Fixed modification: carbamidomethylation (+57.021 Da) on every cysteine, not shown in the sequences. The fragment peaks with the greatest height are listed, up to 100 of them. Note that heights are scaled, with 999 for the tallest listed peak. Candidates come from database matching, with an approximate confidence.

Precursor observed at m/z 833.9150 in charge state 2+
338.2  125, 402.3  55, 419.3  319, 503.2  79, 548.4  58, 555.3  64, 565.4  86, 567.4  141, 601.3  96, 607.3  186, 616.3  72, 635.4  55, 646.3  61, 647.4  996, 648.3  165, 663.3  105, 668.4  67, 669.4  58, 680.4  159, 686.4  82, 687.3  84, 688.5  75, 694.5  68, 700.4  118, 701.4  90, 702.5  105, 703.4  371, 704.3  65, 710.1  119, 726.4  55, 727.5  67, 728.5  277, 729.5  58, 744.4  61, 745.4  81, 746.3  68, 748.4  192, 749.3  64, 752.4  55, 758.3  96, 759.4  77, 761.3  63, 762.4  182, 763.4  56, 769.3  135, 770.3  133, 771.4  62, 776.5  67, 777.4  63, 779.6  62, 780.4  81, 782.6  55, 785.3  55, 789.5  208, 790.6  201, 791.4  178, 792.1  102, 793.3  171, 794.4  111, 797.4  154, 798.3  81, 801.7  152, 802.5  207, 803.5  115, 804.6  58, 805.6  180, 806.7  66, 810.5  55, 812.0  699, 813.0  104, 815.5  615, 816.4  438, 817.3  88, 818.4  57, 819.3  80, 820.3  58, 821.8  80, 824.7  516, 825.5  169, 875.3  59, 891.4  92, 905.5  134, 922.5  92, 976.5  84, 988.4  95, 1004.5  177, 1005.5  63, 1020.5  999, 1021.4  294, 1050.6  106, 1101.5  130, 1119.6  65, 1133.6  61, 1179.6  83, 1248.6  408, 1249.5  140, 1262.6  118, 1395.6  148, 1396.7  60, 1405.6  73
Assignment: TFREEIEDVEFPR
Posterior probability: 99%
Modifications: none
Formula: C74H111N19O25
Theoretical neutral mass: 1665.7999 Da
Matched intensity: 42%
Cleavages seen: 10 of 12
Order taken from the database: T1-F2, P12-R13
Ion assignments:
402.3  y3-NH3
419.3  y3
548.4  y4
567.4  y9++
635.4  a5
646.3  b5-NH3
647.4  y5
648.3  y5 isotope
663.3  b5
710.1  y11++
744.4  y6-H2O
748.4  a6
758.3  b6-H2O
762.4  y6
763.4  y6 isotope
776.5  b6
824.7  precursor-H2O++
891.4  y7
905.5  b7
1004.5  y8
1005.5  y8 isotope
1020.5  b8
1021.4  b8 isotope
1101.5  b9-H2O
1119.6  b9
1133.6  y9
1248.6  b10
1249.5  b10 isotope
1262.6  y10
1395.6  b11
1396.7  b11 isotope

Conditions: The sample: run type: standard; material: synthetic tryptic peptide pool. Tandem mass spectra were obtained on Orbitrap Fusion ETD by means of CID fragmentation. The fragment scans are low resolution (about ±0.5 m/z). These are synthetic peptides, not a digest.